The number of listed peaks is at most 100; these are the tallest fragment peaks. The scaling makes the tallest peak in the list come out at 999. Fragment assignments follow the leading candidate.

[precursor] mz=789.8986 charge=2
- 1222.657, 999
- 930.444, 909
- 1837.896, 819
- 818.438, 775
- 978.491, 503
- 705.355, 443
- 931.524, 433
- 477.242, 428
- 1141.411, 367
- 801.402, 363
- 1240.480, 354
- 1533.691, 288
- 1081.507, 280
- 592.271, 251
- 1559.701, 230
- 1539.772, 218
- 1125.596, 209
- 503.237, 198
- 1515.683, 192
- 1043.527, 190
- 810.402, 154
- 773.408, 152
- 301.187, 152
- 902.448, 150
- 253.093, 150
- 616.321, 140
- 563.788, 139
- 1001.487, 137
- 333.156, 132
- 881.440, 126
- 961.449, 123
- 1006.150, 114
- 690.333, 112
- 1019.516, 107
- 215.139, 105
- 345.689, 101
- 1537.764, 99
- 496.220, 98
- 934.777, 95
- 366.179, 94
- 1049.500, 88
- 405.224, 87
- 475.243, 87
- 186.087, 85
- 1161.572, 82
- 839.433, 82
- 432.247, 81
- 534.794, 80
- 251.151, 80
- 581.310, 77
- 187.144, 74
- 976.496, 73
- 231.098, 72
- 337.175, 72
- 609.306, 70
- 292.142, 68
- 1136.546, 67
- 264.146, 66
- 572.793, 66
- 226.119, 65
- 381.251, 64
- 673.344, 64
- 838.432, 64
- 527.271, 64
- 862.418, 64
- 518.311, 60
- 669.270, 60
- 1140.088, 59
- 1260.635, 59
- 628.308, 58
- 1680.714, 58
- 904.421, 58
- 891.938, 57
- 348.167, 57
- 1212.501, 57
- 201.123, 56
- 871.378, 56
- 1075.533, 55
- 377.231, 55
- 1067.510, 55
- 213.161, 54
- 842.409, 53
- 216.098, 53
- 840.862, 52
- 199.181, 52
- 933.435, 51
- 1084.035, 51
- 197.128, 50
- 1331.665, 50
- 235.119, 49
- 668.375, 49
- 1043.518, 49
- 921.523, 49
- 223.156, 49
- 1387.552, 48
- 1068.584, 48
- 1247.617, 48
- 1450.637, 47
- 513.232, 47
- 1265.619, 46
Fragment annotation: b2 +HD (253.093), b3 +L (366.179), b4 +H (503.237), b5 +L (616.321), b6 +G (673.344), b7 +Q (801.402), b8 +E (930.444), b9 +L (1043.527), b10(2+) +T (572.793), y2-H2O (201.123), b3-H2O (348.167), b10-H2O(2+) (563.788), b11-H2O(2+) (628.308), a4 (475.243), a7 (773.408), a8 (902.448)
Interpretation: HDLHLGQELTESTV
Assignment confidence: 0.90
Mods: none
Theoretical neutral mass: 1577.7686 Da
Explained intensity: 20%
Bond coverage: 9 of 13
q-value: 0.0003
Termini: one end was not made by the enzyme
Residues whose order the peaks leave open: H1-D2, E11-V14

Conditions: The specimen is from Saccharomyces cerevisiae. The sample: material: affinity pull-down eluate. Enzyme used for proteolysis: trypsin. Instrument for these spectra: Orbitrap Fusion Lumos. Note that fragments of known charge are reported as if singly charged.